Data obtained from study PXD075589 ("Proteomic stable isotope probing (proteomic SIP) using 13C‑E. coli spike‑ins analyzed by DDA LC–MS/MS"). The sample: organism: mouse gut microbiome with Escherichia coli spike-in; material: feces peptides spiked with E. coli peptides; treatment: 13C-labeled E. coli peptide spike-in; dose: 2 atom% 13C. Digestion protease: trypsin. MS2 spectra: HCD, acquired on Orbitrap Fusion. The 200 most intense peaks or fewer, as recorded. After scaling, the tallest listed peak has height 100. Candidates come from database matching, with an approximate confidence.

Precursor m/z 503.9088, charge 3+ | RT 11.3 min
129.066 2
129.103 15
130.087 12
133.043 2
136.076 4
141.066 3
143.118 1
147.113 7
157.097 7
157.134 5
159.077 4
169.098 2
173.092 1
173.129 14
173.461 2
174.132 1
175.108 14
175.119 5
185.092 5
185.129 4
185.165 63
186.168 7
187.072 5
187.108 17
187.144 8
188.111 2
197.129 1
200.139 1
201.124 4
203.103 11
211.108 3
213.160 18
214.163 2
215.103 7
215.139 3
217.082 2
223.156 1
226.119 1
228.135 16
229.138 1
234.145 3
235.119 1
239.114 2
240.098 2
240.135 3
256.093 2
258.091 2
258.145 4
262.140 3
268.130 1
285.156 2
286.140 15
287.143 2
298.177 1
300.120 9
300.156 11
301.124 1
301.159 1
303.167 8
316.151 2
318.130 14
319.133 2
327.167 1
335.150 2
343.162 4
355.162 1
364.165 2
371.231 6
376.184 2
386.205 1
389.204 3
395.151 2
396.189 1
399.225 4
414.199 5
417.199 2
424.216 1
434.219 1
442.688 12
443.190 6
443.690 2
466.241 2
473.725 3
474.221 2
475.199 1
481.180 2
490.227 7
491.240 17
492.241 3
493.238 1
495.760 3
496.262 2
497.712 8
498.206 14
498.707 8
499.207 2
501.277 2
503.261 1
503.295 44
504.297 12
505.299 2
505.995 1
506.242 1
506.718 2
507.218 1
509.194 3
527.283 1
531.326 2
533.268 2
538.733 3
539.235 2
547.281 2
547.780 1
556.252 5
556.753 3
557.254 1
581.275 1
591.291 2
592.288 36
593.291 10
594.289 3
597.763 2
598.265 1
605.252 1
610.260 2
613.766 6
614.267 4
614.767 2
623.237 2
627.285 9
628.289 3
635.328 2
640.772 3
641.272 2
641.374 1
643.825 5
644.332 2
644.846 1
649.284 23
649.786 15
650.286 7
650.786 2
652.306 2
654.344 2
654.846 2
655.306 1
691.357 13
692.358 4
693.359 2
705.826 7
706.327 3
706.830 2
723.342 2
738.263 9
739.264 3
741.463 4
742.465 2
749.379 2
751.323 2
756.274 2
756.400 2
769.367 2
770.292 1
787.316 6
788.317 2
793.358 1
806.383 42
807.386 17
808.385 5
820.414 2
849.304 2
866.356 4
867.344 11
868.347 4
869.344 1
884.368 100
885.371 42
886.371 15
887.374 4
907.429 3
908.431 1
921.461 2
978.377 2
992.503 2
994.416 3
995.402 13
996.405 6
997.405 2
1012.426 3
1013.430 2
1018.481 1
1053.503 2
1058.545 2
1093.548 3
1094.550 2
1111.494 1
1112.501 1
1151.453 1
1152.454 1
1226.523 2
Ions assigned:
- 147.113: y_1+
- 262.140: y_2+
- 376.184: y_3+
- 490.227: y_4+
- 627.285: y_5+
- 787.316: y_6+
- 884.368: y_7+
- 442.688: y_7++
- 1012.426: y_8+
- 506.718: y_8++
- 1111.494: y_9+
- 556.252: y_9++
- 1226.523: y_10+
- 613.766: y_10++
- 649.284: y_11++
- 705.826: y_12++
- 213.160: b_2+
- 399.225: b_4+
- 129.103: y_1-H2O+
- 130.087: y_1-NH3+
- 610.260: y_5-NH3+
- 770.292: y_6-NH3+
- 866.356: y_7-H2O+
- 867.344: y_7-NH3+
- 994.416: y_8-H2O+
- 995.402: y_8-NH3+
- 497.712: y_8-H2O++
- 498.206: y_8-NH3++
- 605.252: y_10-NH3++
- 640.772: y_11-NH3++
- 185.165: a_2+
- 371.231: a_4+
- 157.134: internal-LA-CO
- 159.077: internal-AD-CO
- 185.129: internal-LA
- 187.072: internal-AD
- 187.108: internal-DV-CO
- 200.139: internal-VQ-CO
- 215.103: internal-DV
- 226.119: internal-QP
- 228.135: internal-VQ
- 258.091: internal-PC(cam)
- 286.140: internal-ADV
- 300.156: internal-LAD
- 343.162: internal-DVQ
- 395.151: internal-PC(cam)H
- 414.199: internal-ADVQ
- 481.180: internal-HNND
- 509.194: internal-PC(cam)HN
- 623.237: internal-PC(cam)HNN
- 738.263: internal-PC(cam)HNND
- 133.043: C(cam) immonium
- 186.168: a_2+ isotope
- 188.111: internal-DV-CO isotope
- 214.163: b_2+ isotope
- 229.138: internal-VQ isotope
- 287.143: internal-ADV isotope
- 301.159: internal-LAD isotope
- 443.190: y_7++ isotope
- 443.690: y_7++ 2nd isotope
- 498.707: y_8-NH3++ isotope
- 499.207: y_8-NH3++ 2nd isotope
- 507.218: y_8++ isotope
- 556.753: y_9++ isotope
- 557.254: y_9++ 2nd isotope
- 614.267: y_10++ isotope
- 614.767: y_10++ 2nd isotope
- 628.289: y_5+ isotope
- 641.272: y_11-NH3++ isotope
- 649.786: y_11++ isotope
- 650.286: y_11++ 2nd isotope
- 650.786: y_11++ 3rd isotope
- 706.327: y_12++ isotope
- 706.830: y_12++ 2nd isotope
- 739.264: internal-PC(cam)HNND isotope
- 788.317: y_6+ isotope
- 868.347: y_7-NH3+ isotope
- 869.344: y_7-NH3+ 2nd isotope
- 885.371: y_7+ isotope
- 886.371: y_7+ 2nd isotope
- 887.374: y_7+ 3rd isotope
- 996.405: y_8-NH3+ isotope
- 997.405: y_8-NH3+ 2nd isotope
- 1013.430: y_8+ isotope
- 1112.501: y_9+ isotope
Peptide call: VLADVQPC(cam)HNNDK
Probability correct: 99%
Lower-ranked matches: none
PTMs: carbamidomethylation on C8 | Precursor mass error: +0.3 ppm | Explained intensity: 57% | Cleavages seen: 12 of 12 | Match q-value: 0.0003 | Residues whose order the peaks leave open: none